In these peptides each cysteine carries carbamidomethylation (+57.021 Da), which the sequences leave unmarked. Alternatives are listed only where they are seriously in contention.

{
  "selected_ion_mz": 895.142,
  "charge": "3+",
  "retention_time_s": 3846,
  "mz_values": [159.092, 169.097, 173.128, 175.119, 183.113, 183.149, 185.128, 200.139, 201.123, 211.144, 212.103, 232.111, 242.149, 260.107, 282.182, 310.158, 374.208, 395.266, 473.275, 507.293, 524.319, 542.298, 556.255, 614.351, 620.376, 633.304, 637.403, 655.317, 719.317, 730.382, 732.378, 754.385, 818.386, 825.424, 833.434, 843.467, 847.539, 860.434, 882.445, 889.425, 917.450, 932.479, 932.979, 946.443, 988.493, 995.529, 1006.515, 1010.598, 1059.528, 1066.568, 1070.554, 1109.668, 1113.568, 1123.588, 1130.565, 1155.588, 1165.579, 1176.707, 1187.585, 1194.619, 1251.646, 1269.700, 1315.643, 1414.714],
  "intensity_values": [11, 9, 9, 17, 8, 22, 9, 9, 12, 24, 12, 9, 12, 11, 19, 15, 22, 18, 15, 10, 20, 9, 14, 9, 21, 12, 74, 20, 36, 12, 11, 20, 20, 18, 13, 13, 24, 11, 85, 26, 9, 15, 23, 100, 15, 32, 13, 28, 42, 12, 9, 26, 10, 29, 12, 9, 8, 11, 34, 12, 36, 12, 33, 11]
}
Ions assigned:
y1 +R 175.119
y4 +YM(+15.99)A 556.255
y5 +Y 719.317
y6 +V 818.386
y7 +A 889.425
y8 +G 946.443
y9 +I 1059.528
y10 +A 1130.565
y11 +G 1187.585
y13 +GA 1315.643
y14 +V 1414.714
b5 524.319
b6 +I 637.403
b8 +PL 847.539
b9 +Y 1010.598
b10 +V 1109.668
b11 +C 1269.700
y5-CH4SO 655.317
y6-CH4SO 754.385
y7-CH4SO 825.424
y8-CH4SO 882.445
y9-CH4SO 995.529
y10-CH4SO 1066.568
y11-CH4SO 1123.588
y12-CH4SO 1194.619
y13-CH4SO 1251.646
b5-NH3 507.293
b6-NH3 620.376
PA internal 169.097
IP-CO internal 183.149
AL internal 185.128
IP internal 211.144
NP internal 212.103
VC-CO internal 232.111
GAI internal 242.149
VC internal 260.107
PAL internal 282.182
PLY internal 374.208
PALI internal 395.266
PLYV internal 473.275
PLYVC internal 633.304
PLYVCV internal 732.378
Interpretation: KNPALIPLYVCVGAGAIGAVYYM(+15.99)AR
Chance of being right: 99%
Modifications: oxidation on M23
Formula: C123H195N31O32S2
Explained intensity: 80%
Bonds covered: 16 of 24
Protein match: GEO09626p1 (ND-MLRQ, Q8SYJ2)
Taxon: Drosophila melanogaster
Neutral mass: 2682.404 Da

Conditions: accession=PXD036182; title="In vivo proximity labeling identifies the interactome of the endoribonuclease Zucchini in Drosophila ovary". The analysed material came from Drosophila melanogaster. Protein digestion was performed with trypsin. Precursors were fragmented using HCD; instrument: Orbitrap Eclipse.